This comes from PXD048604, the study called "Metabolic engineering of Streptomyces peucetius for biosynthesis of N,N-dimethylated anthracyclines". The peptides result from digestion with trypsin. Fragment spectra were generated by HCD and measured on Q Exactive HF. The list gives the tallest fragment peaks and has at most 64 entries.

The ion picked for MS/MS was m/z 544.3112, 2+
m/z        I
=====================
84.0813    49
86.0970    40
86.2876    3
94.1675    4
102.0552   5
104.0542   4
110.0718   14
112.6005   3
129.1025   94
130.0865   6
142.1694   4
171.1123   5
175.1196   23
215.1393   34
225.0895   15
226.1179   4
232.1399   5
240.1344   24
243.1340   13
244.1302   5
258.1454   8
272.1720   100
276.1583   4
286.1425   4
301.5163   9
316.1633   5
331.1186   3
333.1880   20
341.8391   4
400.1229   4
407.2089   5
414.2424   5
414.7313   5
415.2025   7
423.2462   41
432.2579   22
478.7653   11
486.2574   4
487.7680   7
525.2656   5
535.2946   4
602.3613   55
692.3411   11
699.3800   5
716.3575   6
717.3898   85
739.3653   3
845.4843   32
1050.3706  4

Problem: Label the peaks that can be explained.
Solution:
175.12 y1
232.14 y2
333.19 y3
432.26 y4
602.36 y6
717.39 y7
845.48 y8
423.25 y8++
487.77 y9++
243.13 b2
486.26 b4
316.16 y3-NH3
414.24 y4-H2O
699.38 y7-H2O
414.73 y8-NH3++
478.77 y9-H2O++
525.27 b5-H2O
215.14 a2
171.11 GL internal
240.13 EK-H2O internal
244.13 KD internal
258.15 EK internal
286.14 DGL internal
84.08 imm. K-NH3
86.10 imm. L/I
102.06 imm. E

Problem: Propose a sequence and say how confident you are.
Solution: LEKDGLVTGR
P(correct): 0.99
Also possible: -